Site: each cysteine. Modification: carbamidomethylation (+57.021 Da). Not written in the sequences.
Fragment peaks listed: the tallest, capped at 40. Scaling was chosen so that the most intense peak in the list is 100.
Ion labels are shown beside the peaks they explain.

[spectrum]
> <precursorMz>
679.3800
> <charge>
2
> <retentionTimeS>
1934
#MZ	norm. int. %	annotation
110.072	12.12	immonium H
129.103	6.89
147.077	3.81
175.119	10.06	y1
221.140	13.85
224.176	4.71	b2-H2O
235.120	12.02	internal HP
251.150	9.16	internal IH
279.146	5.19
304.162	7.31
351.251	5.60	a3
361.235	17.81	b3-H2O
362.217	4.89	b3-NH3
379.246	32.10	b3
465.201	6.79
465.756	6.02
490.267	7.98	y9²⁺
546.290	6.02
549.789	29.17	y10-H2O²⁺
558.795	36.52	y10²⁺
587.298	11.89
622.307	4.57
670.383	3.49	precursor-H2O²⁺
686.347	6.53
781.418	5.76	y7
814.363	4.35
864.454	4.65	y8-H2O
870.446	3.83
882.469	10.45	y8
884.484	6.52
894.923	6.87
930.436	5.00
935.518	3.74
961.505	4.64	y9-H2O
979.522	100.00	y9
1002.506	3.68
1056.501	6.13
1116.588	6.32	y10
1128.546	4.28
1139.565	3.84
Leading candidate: KIHPTSVISGYR
Match confidence: 0.90
Modifications: none
Formula: C61H100N18O17
Monoisotopic mass: 1356.7514 Da
Precursor mass error: -4.4 ppm
Taxon: Homo sapiens
Measured neutral mass: 1356.745 Da
Order not shown by the fragments: K1-I2, S6-Y11

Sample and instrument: The analysed material came from Homo sapiens. Fragmentation: HCD.